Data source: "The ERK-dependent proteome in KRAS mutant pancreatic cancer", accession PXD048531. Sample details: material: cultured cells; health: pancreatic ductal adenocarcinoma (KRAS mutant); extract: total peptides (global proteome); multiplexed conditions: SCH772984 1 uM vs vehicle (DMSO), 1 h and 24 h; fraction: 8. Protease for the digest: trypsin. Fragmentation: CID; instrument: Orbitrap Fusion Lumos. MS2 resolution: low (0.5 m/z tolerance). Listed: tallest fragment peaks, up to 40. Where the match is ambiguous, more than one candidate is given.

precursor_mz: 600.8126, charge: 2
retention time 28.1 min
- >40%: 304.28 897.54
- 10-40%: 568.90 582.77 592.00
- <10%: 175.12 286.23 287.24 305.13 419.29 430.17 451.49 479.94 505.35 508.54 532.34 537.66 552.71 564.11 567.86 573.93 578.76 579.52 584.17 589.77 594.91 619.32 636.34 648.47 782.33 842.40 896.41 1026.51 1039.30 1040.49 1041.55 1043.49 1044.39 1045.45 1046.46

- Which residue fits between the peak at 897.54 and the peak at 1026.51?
  The spacing of 128.97 matches glutamate (E), whose residue mass is 129.04.

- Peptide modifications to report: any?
  Yes, it is modified: a TMTpro tag on the N-terminus.

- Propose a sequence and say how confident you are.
  [TMTpro]-NLSYDER [98%]

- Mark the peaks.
  897.54 (b5); 304.28 (y2); 592.00 (p-H2O++); 1026.51 (b6); 286.23 (y2-H2O); 532.34 (b2); 175.12 (y1)

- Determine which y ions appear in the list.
  y1 and y2.

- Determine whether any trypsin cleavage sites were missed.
  No site was missed.